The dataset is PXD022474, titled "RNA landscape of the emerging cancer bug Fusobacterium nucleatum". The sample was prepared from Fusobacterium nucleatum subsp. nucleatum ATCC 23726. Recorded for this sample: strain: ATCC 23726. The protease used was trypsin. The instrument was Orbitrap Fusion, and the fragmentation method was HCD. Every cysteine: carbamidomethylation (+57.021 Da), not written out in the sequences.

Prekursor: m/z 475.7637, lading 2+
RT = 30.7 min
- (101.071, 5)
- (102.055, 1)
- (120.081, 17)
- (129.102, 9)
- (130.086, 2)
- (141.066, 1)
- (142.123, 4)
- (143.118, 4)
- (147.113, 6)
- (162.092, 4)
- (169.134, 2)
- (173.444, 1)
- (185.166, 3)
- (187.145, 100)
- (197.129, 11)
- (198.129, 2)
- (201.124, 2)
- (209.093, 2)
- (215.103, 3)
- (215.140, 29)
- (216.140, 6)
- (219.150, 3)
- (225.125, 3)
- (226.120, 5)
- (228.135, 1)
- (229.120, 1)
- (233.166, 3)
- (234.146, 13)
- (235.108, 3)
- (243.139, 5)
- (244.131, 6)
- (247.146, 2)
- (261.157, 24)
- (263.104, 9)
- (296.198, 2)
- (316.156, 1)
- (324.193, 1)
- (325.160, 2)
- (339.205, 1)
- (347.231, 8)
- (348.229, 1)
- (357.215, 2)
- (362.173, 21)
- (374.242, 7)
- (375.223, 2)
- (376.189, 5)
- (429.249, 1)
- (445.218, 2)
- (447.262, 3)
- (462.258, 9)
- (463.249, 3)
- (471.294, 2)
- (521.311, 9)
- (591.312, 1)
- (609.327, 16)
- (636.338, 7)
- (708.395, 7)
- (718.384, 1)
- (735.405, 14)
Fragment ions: y1 147.113 | y2 234.146 | y3 347.231 | y4 462.258 | y5 609.327 | y6 708.395 | y1-H2O 129.102 | y1-NH3 130.086 | y5-H2O 591.312 | b2-H2O 225.125 | b3-H2O 324.193 | a1 102.055 | a2 215.140 | internal-VFD 362.173 | internal-FDL 376.189 | immonium F 120.081
Plausible peptides:
1) ELVFDLSK | confident
Mods: none | Calculated mass: 949.5120 Da | Explained intensity: 36% | Bonds covered: 6 of 7 | Protein match: Putative phage tail component domain protein (HMPREF0397_1336, D5RDQ1) | Protein positions: 16-23 | Organism: Fusobacterium nucleatum | Order taken from the database: E1-L2
Apparently also in the isolation window: TIVDFLNK (2+, m/z 475.27): y2 261.157 | y3 374.242 | y4 521.311 | y5 636.338 | y6 735.405